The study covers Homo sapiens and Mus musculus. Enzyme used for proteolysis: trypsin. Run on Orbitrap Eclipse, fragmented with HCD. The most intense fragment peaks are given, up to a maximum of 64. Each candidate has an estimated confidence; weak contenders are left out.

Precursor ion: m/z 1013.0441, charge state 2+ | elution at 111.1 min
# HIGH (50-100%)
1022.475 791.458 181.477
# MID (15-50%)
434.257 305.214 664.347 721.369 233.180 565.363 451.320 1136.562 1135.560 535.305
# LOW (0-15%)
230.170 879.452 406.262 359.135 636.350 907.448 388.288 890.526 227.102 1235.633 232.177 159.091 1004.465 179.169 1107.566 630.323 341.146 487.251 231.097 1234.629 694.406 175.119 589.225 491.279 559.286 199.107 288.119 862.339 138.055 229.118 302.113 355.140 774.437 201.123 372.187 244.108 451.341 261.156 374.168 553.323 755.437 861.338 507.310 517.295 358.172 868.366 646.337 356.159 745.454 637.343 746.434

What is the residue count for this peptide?
It has 12 residues.

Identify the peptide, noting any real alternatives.
[TMTpro]-ETEGWDIVPENK[TMTpro] [almost certain, 99%]

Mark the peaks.
- 1022.475: b6
- 791.458: y4
- 434.257: b1
- 305.214: cleaved tag
- 664.347: b3
- 721.369: b4
- 565.363: y2
- 451.320: y1
- 1136.562: b7 13C
- 1135.560: b7
- 535.305: b2
- 879.452: a5
- 406.262: a1
- 359.135: int. GWD
- 636.350: a3
- 907.448: b5
- 890.526: y5
- 227.102: int. PE
- 159.091: imm(W)
- 1004.465: b6-H2O
- 1107.566: a7
- 341.146: int. PEN
- 231.097: int. TE
- 1234.629: b8
- 694.406: y3
- 199.107: int. PE-CO
- 288.119: int. TEG
- 229.118: int. DI
- 302.113: int. WD
- 774.437: y4-NH3
- 201.123: int. DI-CO
- 244.108: int. GW
- 507.310: a2
- 517.295: b2-H2O
- 646.337: b3-H2O

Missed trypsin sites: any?
No, none.

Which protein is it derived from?
Aspartyl aminopeptidase (Dnpep, Q9Z2W0, Mus musculus), residues 50 to 61; the same sequence is also encoded elsewhere (other genes: 1).

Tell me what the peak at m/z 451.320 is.
m/z 451.320 corresponds to y1, i.e. the last residue (K), charge 1+.